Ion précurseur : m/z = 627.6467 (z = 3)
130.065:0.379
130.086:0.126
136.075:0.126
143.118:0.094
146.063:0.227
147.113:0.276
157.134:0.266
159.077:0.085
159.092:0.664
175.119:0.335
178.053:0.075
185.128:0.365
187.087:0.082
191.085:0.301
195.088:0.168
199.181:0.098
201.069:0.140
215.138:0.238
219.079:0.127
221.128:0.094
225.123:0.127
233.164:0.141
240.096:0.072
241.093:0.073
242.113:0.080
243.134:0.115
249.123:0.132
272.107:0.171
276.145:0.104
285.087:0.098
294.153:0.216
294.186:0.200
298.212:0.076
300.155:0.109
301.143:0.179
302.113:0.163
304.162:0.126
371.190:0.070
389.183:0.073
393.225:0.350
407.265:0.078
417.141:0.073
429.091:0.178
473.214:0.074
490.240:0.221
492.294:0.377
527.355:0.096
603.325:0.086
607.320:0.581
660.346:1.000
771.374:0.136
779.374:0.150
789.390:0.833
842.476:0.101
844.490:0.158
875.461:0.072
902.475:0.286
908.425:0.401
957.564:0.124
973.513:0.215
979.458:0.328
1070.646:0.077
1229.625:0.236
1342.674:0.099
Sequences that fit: {"HGVVVDWDALEGLWER": "near certain"}
PTMs: none | Chemical formula: C86H125N23O25 | Matched intensity: 63% | Cleavages seen: 13 of 15 | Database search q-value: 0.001 | Source protein: Actin-like protein 10 (Actl10, A2AKE7) | Location: 41-56 | Precursor neutral mass: 1879.918 Da | Stretches of unproven order: H1-G2, W7-D8
Marked peaks: y1+ 175.12; y2+ 304.16; y3+ 490.24; y4+ 603.33; y5+ 660.35; y6+ 789.39; y7+ 902.48; y8+ 973.51; b2+ 195.09; b3+ 294.15; b4+ 393.23; b5+ 492.29; b6+ 607.32; b8+ 908.43; b9+ 979.46; y3-NH3+ 473.21; y6-H2O+ 771.37; b3-H2O+ 276.15; internal AL-CO 157.13; internal AL 185.13; internal LE-CO 215.14; internal LE-H2O 225.12; internal LE 243.13; internal VVV 298.21; internal DAL 300.16; internal DW 302.11; internal ALEG 371.19; internal DWD 417.14; immonium W 159.09

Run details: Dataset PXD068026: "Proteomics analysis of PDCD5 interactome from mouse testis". This sample is of Mus musculus origin. The proteins underwent trypsin digestion. Acquired on Q Exactive Plus. Fragments with a clear isotope pattern were recalculated as singly charged ions.